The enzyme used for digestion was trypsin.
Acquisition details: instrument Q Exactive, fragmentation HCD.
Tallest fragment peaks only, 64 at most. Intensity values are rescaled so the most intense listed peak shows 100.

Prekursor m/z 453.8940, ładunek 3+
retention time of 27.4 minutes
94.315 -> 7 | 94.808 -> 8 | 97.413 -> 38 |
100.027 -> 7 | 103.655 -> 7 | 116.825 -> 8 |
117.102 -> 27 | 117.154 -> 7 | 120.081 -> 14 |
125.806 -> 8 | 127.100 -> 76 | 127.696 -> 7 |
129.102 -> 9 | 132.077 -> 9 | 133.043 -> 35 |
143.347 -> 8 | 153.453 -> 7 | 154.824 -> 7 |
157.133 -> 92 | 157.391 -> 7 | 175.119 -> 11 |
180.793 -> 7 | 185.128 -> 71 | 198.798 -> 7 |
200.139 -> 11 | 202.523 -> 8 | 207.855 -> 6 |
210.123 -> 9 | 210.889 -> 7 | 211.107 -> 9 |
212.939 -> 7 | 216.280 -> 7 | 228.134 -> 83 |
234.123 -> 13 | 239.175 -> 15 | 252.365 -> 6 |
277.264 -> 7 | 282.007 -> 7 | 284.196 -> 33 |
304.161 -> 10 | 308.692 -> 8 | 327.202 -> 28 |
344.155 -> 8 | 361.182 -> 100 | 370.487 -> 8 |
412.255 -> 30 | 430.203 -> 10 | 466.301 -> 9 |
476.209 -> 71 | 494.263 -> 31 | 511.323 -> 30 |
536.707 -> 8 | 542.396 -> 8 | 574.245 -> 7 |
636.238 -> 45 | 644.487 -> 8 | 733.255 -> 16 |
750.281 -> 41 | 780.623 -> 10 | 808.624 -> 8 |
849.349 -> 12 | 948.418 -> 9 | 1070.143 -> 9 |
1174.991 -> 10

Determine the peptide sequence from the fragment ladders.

A precursor at m/z 453.8940 with charge 3+ means a neutral mass of 1358.660 Da.

Series: y; read from: C-terminus; start: water plus a proton (19.018):
y1 175.119: +156.101 = R
y2 304.161: +129.042 = E
y3 361.182: +57.021 = G
y4 476.209: +115.027 = possibly D
y5 636.238: +160.029 = C(+57.02)
y6 750.281: +114.043 = N
y7 849.349: +99.068 = V
y8 948.418: +99.069 = V
How far from the last y ion to MH+? 411.25 = an unresolved gap

We read the b series from the N-terminus, starting from a proton (1.007):
b2 185.128: +184.121 = a gap, perhaps A + L/I
b3 284.196: +99.068 = V
b4 412.255: +128.059 = Q
b5 511.323: +99.068 = V

From these steps alone: [184.121]VQVVNC[+57.0215][115.027]GER.

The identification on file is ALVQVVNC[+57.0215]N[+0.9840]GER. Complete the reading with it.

184.121 = AL (calculated 184.121)
115.027 = N[+0.9840] (calculated 115.027)
The whole peptide comes to 1358.661 Da, against 1358.660 measured.

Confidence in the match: 99%
Fragment ions:
imm(C(cam)): 133.043
a2: 157.133
y1: 175.119
b2: 185.128
int(VQ-CO): 200.139
int(VQ): 228.134
b3: 284.196
y2: 304.161
int(VQV): 327.202
y3-NH3: 344.155
y3: 361.182
b4: 412.255
y4: 476.209
b5: 511.323
y5: 636.238
y6-NH3: 733.255
y6: 750.281
y7: 849.349
y8: 948.418